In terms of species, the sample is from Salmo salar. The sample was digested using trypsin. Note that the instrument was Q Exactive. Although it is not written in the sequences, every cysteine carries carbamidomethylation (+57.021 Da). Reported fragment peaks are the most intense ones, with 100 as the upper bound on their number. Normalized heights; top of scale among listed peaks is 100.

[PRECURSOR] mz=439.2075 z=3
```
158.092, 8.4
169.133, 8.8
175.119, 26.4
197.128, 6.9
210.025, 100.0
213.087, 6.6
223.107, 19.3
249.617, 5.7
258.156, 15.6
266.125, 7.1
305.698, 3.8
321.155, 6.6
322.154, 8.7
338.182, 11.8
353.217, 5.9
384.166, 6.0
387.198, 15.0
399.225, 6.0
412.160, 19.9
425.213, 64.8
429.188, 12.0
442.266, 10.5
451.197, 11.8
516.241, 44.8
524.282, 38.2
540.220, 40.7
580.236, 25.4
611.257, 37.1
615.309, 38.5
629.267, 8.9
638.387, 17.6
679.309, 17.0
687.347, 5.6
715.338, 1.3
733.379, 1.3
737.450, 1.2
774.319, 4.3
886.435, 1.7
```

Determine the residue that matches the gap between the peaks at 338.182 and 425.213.
Gap 87.031: serine (S), residue mass 87.032.

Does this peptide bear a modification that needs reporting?
Modifications to report: none.

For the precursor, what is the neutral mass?
1314.601 Da, the result of (m/z minus 1.00728) times 3.

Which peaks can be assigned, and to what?
158.09 is y(1)-NH3, 175.12 is y(1), 266.13 is internal-HQ, 321.16 is y(2)-NH3, 338.18 is y(2), 412.16 is b(3)-H2O, 425.21 is y(3), 429.19 is internal-YHQ, 524.28 is y(4), 540.22 is b(4)-H2O, 611.26 is b(5)-H2O, 629.27 is b(5), 687.35 is y(5), 774.32 is b(6)-H2O, 886.44 is y(7)

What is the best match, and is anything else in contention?
EYHQAYVSYR (very high)

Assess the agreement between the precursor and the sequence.
The error is +1.0 ppm relative to the theoretical m/z of 439.2070.